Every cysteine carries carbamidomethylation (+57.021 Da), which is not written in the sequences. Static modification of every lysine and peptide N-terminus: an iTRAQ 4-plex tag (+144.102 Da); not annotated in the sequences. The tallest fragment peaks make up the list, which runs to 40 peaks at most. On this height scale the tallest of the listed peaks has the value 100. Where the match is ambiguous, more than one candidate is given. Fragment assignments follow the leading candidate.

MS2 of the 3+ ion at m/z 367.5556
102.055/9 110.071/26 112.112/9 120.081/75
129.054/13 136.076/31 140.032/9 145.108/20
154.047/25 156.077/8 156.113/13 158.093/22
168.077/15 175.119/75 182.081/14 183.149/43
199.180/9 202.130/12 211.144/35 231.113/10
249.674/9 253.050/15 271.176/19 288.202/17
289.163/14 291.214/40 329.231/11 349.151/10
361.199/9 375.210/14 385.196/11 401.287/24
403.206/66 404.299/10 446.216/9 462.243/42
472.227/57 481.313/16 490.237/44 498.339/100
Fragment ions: [(175.119, "y1 +R"), (288.202, "y2 +L"), (401.287, "y3 +L"), (498.339, "y4 +P"), (249.674, "y4^2+"), (202.130, "b1 +G"), (289.163, "b2 +S"), (403.206, "b3 +N"), (490.237, "b4 +S"), (158.093, "y1-NH3"), (271.176, "y2-NH3"), (481.313, "y4-NH3"), (385.196, "b3-H2O"), (472.227, "b4-H2O"), (375.210, "a3"), (462.243, "a4"), (183.149, "internal LP-CO"), (211.144, "internal LP"), (145.108, "whole tag")]
Best match: GSNSLPLLR (99%)
Modifications: only the fixed ones
Calculated monoisotopic mass: 1099.6471 Da
Error: -2.0 ppm
Share of listed intensity explained: 63%
Backbone bonds with an ion: 8 of 8
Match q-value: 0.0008
Protein's organism: Mus musculus
Observed mass: 1099.645 Da

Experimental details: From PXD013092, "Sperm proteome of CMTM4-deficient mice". The biological material was derived from Mus musculus. Sample details: material: sperm; itraq mix: Cmtm4 knockout and wild type. The peptides come from proteins digested with trypsin. Instrument of acquisition: Q Exactive.